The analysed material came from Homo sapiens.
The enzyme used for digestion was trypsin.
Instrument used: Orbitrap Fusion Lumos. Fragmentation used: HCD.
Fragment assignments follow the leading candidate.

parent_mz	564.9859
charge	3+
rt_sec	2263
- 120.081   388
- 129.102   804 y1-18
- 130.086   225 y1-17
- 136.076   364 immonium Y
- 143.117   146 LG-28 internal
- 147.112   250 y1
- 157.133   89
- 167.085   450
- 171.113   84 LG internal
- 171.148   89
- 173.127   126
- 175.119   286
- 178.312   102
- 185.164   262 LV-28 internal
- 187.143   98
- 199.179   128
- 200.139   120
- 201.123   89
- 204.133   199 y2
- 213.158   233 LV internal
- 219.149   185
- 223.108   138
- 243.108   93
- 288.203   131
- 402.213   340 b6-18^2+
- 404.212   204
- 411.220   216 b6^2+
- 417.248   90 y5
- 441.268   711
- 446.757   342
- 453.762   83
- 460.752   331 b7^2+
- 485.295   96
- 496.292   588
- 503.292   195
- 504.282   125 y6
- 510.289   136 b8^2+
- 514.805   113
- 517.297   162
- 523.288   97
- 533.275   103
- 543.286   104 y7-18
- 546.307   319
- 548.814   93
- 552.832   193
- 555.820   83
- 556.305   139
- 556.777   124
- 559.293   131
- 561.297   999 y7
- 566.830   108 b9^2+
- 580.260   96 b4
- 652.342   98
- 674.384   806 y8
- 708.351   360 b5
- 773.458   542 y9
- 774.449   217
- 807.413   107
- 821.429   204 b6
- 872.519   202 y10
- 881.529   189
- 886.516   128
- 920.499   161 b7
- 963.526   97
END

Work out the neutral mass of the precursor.
It is 1691.936 Da, since (m/z − 1.00728) × 3 gives that value.

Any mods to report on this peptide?
No.

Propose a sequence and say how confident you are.
* MREYKLVVLGSGGVGK 99%

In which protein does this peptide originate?
Ras-related protein Rap-1A (RAP1A, P62834), residues 1 to 16; the same sequence is also encoded elsewhere (other genes: 1).

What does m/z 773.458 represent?
m/z 773.458 is assigned as y9, that is, the last 9 residues (VLGSGGVGK), charge 1+.

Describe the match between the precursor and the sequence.
The expected m/z is 564.9870, making the error -2.0 ppm.